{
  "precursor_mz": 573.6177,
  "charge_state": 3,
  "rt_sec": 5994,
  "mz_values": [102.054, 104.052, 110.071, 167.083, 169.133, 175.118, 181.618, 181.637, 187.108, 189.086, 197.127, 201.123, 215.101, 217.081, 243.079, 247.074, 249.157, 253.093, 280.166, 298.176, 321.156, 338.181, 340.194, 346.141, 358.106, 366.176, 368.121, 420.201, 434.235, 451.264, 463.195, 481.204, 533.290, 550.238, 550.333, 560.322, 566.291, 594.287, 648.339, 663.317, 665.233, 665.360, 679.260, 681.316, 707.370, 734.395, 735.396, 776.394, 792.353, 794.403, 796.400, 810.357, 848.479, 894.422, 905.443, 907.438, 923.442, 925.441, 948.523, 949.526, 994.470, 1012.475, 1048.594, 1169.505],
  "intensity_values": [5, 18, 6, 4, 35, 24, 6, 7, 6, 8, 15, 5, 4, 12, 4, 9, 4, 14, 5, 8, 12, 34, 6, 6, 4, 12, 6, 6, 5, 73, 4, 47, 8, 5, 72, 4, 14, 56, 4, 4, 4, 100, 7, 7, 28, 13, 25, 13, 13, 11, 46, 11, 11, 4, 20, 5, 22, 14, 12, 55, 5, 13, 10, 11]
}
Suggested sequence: IDHDILSEMDVLYR, 0.99
Modifications: none | Calculated monoisotopic mass: 1717.8345 Da | Error: -1.9 ppm | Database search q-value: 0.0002 | Protein: Sterol 14-demethylase (CYP51G1, Q9SAA9) | Location: 329-342
Explained peaks: y5 (665.360), y3 (451.264), y4 (550.333), b5 (594.287), b4 (481.204), y6 (796.400), y2 (338.181), b6 (707.370), y1 (175.118), b8 (923.442), immonium M (104.052), internal DH (253.093), y7 (925.441), a5 (566.291), y8 (1012.475), b7-H2O (776.394), y2-NH3 (321.156), internal SE (217.081), b3 (366.176), b7 (794.403), b10 (1169.505), internal MD (247.074), internal SE-CO (189.086), internal DV-CO (187.108), internal DHD (368.121), immonium H (110.071), internal MDV (346.141), y7-H2O (907.438), y3-NH3 (434.235), a2 (201.123), y8-H2O (994.470), immonium E (102.054), b4-H2O (463.195), y5-NH3 (648.339), internal DV (215.101)

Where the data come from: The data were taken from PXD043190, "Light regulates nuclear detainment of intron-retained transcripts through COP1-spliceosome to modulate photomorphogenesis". The sample analysed here came from Arabidopsis thaliana. Recorded for this sample: genotype: DCS3 overexpression (HA tag); treatment: immunoprecipitation bait DCS3 (HA tag). Cleaved with trypsin. The spectra come from Orbitrap Fusion, and fragmentation was by HCD.